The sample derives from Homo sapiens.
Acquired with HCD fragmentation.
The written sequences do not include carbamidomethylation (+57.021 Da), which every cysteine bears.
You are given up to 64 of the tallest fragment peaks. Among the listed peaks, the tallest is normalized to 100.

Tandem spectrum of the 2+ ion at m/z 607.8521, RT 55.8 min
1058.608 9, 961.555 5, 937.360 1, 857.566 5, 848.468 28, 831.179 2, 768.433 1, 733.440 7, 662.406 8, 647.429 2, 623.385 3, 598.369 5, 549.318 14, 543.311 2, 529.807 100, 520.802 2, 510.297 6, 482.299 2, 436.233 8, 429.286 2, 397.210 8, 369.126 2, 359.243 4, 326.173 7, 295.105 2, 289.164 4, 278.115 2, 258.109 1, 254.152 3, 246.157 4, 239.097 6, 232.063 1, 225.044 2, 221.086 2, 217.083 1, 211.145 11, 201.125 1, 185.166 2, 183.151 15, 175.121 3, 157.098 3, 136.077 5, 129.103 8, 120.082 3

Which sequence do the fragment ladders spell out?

Taking the precursor at m/z 607.8521 with its charge of 2+, we get a neutral mass of 1213.690 Da.

For the y series, read from the C-terminus and start from water plus a proton (19.018):
y1 175.121: +156.103 = R
y(n) 289.164: +114.043 = a gap consistent with N, or G + G
y(n) 436.233: +147.069 = F
y(n) 549.318: +113.085 = L/I
y(n) 662.406: +113.088 = L/I
y(n) 733.440: +71.034 = A
y(n) 848.468: +115.028 = D
y(n) 961.555: +113.087 = L/I
y(n) 1058.608: +97.053 = P
Step from the last y ion to MH+: 156.09 = a gap consistent with R, or G + V

Take a proton (1.007) as the start and read the b series from the N-terminus:
b(n) 157.098: +156.091 = a gap consistent with R, or G + V
b(n) 254.152: +97.054 = P

Partial sequence: <gap 156.091>PLDALLF<gap 114.043>R. L stands for leucine or isoleucine, which have the same mass.

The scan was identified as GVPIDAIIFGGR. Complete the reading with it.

156.091 = GV (calculated 156.090)
114.043 = GG (calculated 114.043)
Calculated mass 1213.682 Da; observed 1213.690 Da.

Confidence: 0.99
Matched peaks:
120.082	imm F
129.103	a2
157.098	b2
175.121	y1
183.151	int PI-CO
211.145	int PI
254.152	b3
289.164	y3
326.173	int PID
397.210	int PIDA
436.233	y4
510.297	int PIDAI
520.802	y10-H2O^2+
529.807	y10^2+
549.318	y5
623.385	int PIDAII
662.406	y6
733.440	y7
848.468	y8
961.555	y9
1058.608	y10